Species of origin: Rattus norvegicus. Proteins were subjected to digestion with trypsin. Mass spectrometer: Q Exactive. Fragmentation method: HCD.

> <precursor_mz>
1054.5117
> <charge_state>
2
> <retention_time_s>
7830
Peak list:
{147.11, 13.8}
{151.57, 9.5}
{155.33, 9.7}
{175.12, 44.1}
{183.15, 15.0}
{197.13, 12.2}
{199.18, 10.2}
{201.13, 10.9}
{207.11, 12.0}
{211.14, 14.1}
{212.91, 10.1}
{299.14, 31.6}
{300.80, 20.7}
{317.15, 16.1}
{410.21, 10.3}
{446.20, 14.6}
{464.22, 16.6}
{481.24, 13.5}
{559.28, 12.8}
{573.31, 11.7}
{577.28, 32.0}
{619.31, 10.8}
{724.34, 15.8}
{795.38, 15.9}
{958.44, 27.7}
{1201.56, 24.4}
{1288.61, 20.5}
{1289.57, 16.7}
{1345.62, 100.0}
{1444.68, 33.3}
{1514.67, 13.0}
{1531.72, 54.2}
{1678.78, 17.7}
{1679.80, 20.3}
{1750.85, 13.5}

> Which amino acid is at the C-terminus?
Arginine, i.e. R.

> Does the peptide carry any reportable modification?
No, none to report.

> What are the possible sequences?
1. ISGTAFSVGSGSVYAFGVMDR (almost certain)

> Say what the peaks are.
175.12 y1+
201.13 b2+
317.15 internal SGTA
481.24 internal VYAF
559.28 b6-H2O+
577.28 y5+
724.34 y6+
795.38 y7+
958.44 y8+
1201.56 y11+
1288.61 y12+
1345.62 y13+
1444.68 y14+
1514.67 y15-NH3+
1531.72 b16+
1678.78 y16+
1679.80 y16+ 13C

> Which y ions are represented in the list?
y1, y5, y6, y7, y8, y11, y12, y13, y14 and y16.

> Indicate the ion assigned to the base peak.
Assignment for m/z 1345.62: y13+, i.e. the last 13 residues (GSGSVYAFGVMDR), charge 1+.

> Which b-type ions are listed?
b2 and b16.

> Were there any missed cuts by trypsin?
Zero missed sites.